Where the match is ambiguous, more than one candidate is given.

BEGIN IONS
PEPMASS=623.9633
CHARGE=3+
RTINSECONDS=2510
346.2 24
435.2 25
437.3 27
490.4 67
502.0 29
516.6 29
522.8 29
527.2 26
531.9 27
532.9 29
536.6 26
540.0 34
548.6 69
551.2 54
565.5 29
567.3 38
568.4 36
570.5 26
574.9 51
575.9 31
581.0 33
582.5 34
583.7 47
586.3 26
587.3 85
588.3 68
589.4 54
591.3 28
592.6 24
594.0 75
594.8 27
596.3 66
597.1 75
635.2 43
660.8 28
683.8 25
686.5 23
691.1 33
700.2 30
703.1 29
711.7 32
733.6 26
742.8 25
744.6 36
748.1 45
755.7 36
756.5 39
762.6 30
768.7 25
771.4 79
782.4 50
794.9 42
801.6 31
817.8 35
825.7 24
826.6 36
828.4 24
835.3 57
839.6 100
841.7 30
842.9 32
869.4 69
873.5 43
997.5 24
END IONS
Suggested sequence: unidentified

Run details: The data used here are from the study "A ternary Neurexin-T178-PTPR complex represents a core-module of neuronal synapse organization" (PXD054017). Species listed for the study: Mus musculus and Rattus norvegicus. Experimental condition: material: brain membrane fraction; treatment: affinity purification with anti-GRM4; method: Orbitrap Elite, CID top10. Proteins were subjected to digestion with trypsin. Ions fragmented via CID. Fragment m/z values are accurate only to about 0.5.